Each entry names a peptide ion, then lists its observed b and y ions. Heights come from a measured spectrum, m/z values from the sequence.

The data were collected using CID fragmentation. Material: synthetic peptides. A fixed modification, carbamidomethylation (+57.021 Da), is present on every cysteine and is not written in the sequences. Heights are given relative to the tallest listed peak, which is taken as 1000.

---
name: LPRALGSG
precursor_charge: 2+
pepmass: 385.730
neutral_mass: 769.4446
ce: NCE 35
peaks:
  - [163.071, 316, "y2"]
  - [211.144, 105, "b2"]
  - [220.093, 211, "y3"]
  - [304.698, 26, "b6++"]
  - [329.188, 1000, "y7++"]
  - [333.177, 79, "y4"]
  - [348.214, 790, "b7++"]
  - [367.245, 184, "b3"]
  - [404.214, 53, "y5"]
  - [438.282, 184, "b4"]
  - [551.366, 790, "b5"]
  - [560.315, 368, "y6"]
  - [608.388, 658, "b6"]
  - [657.368, 631, "y7"]
  - [695.420, 105, "b7"]

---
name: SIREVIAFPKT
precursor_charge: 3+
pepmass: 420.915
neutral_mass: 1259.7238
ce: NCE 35
peaks:
  - [120.066, 10, "y1"]
  - [173.110, 30, "y3++"]
  - [201.123, 20, "b2"]
  - [246.644, 80, "y4++"]
  - [248.160, 20, "y2"]
  - [282.163, 190, "y5++"]
  - [293.171, 150, "b5++"]
  - [338.705, 160, "y6++"]
  - [345.213, 480, "y3"]
  - [349.713, 480, "b6++"]
  - [357.224, 30, "b3"]
  - [385.232, 250, "b7++"]
  - [388.239, 20, "y7++"]
  - [458.766, 230, "b8++"]
  - [486.267, 20, "b4"]
  - [492.282, 470, "y4"]
  - [530.811, 80, "y9++"]
  - [563.319, 1000, "y5"]
  - [571.340, 30, "b10++"]
  - [585.336, 400, "b5"]
  - [587.353, 10, "y10++"]
  - [676.403, 80, "y6"]
  - [698.420, 230, "b6"]
  - [769.457, 80, "b7"]
  - [916.525, 20, "b8"]

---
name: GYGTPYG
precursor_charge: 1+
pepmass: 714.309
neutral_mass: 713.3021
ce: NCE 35
peaks:
  - [239.103, 40, "y2"]
  - [336.155, 1000, "y3"]
  - [379.161, 40, "b4"]
  - [437.203, 30, "y4"]
  - [476.214, 50, "b5"]
  - [494.225, 50, "y5"]
  - [639.277, 110, "b6"]

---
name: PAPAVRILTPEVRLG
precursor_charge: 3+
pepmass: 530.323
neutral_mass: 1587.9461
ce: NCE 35
peaks:
  - [169.097, 30, "b2"]
  - [335.698, 60, "y6++"]
  - [409.766, 10, "b8++"]
  - [444.293, 30, "y4"]
  - [460.290, 30, "b9++"]
  - [508.816, 30, "b10++"]
  - [573.336, 10, "y5"]
  - [626.890, 20, "y11++"]
  - [662.409, 30, "y12++"]
  - [670.388, 40, "y6"]
  - [710.935, 1000, "y13++"]
  - [746.454, 50, "y14++"]
  - [771.436, 20, "y7"]

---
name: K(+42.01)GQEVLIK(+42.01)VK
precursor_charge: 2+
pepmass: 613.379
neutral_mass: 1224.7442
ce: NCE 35
peaks:
  - [228.134, 180, "b2"]
  - [246.181, 110, "y2"]
  - [356.193, 220, "b3"]
  - [416.287, 1000, "y3"]
  - [485.235, 240, "b4"]
  - [490.792, 200, "b8++"]
  - [499.816, 50, "y8++"]
  - [528.327, 20, "y9++"]
  - [529.371, 470, "y4"]
  - [540.327, 20, "b9++"]
  - [584.304, 340, "b5"]
  - [642.455, 790, "y5"]
  - [697.388, 180, "b6"]
  - [741.523, 480, "y6"]
  - [810.472, 390, "b7"]
  - [870.566, 470, "y7"]
  - [980.578, 260, "b8"]
  - [998.624, 230, "y8"]
  - [1055.646, 140, "y9"]
  - [1079.646, 310, "b9"]

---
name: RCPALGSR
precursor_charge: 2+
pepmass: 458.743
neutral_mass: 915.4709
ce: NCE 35
peaks:
  - [175.119, 280, "y1"]
  - [216.632, 20, "y4++"]
  - [243.118, 70, "b4++"]
  - [262.151, 40, "y2"]
  - [299.660, 210, "b5++"]
  - [317.139, 220, "b2"]
  - [319.172, 100, "y3"]
  - [328.171, 20, "b6++"]
  - [371.687, 70, "b7++"]
  - [380.692, 200, "y7++"]
  - [414.192, 130, "b3"]
  - [432.257, 170, "y4"]
  - [485.229, 210, "b4"]
  - [503.294, 100, "y5"]
  - [598.313, 540, "b5"]
  - [600.346, 1000, "y6"]
  - [655.334, 210, "b6"]
  - [742.366, 330, "b7"]
  - [760.377, 660, "y7"]

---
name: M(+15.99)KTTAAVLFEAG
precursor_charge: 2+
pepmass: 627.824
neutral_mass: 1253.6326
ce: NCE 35
peaks:
  - [276.138, 89, "b2"]
  - [360.191, 36, "b7++"]
  - [377.185, 36, "b3"]
  - [416.733, 107, "b8++"]
  - [423.187, 143, "y4"]
  - [478.233, 125, "b4"]
  - [536.271, 571, "y5"]
  - [549.270, 286, "b5"]
  - [554.306, 946, "y11++"]
  - [590.308, 1000, "b11++"]
  - [620.307, 661, "b6"]
  - [635.340, 54, "y6"]
  - [706.377, 107, "y7"]
  - [719.376, 500, "b7"]
  - [777.414, 89, "y8"]
  - [832.460, 303, "b8"]
  - [878.462, 54, "y9"]
  - [979.528, 179, "b9"]
  - [1108.571, 89, "b10"]